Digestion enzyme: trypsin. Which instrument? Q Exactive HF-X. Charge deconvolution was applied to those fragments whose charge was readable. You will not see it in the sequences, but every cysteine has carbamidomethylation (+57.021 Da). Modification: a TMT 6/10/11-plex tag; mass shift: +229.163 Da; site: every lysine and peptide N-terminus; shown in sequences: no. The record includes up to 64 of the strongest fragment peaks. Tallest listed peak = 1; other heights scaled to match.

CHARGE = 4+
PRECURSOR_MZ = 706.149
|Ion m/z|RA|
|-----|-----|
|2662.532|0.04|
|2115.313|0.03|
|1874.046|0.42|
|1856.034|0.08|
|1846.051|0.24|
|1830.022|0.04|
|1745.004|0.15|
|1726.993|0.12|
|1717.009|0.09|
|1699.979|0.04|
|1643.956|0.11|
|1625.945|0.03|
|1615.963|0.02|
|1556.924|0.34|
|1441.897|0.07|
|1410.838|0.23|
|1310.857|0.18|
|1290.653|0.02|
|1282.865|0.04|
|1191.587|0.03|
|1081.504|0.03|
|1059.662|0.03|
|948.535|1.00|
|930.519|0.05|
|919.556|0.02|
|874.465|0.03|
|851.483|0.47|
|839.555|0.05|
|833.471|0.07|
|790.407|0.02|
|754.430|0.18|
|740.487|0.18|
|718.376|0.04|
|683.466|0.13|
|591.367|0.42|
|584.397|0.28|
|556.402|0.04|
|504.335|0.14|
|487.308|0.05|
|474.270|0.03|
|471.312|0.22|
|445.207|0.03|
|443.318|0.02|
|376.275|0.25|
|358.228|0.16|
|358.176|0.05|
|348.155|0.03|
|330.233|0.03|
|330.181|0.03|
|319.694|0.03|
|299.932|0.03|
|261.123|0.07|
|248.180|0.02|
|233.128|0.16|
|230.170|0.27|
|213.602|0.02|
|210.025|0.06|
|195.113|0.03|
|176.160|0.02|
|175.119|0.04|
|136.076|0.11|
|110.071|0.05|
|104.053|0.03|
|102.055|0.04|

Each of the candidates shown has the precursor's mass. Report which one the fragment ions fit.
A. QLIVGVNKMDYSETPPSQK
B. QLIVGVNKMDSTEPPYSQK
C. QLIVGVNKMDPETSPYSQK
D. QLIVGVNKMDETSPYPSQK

B; QLIVGVNKMDSTEPPYSQK. b and y ions that find a matching peak: 12 for A, 18 for B, 14 for C and 15 for D.

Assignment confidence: confident, 99%
Peak assignments: y6 = 948.54, y5 = 851.48, b13 = 1874.05, y3 = 591.37, b10 = 1556.92, b3 = 584.40, whole tag = 230.17, y1 = 376.28, a13 = 1846.05, b2 = 471.31, y4 = 754.43, b8 = 1310.86, b5 = 740.49, b1 = 358.23, internal-PY-28 = 233.13, b12 = 1745.00, y2 = 504.34, b4 = 683.47, b12-18 = 1726.99, b11 = 1643.96, immonium Y = 136.08, a12 = 1717.01, b13-18 = 1856.03, internal-PY = 261.12, b9 = 1441.90, y5-18 = 833.47, y6-18 = 930.52, b6 = 839.56, internal-PPY = 358.18, y2-17 = 487.31, internal-NKMD = 718.38, a8 = 1282.87, immonium E = 102.06, a3 = 556.40, internal-PP = 195.11, b11-18 = 1625.95, a1 = 330.23, internal-PPYS = 445.21, immonium M = 104.05, internal-PYS = 348.16, a11 = 1615.96, a2 = 443.32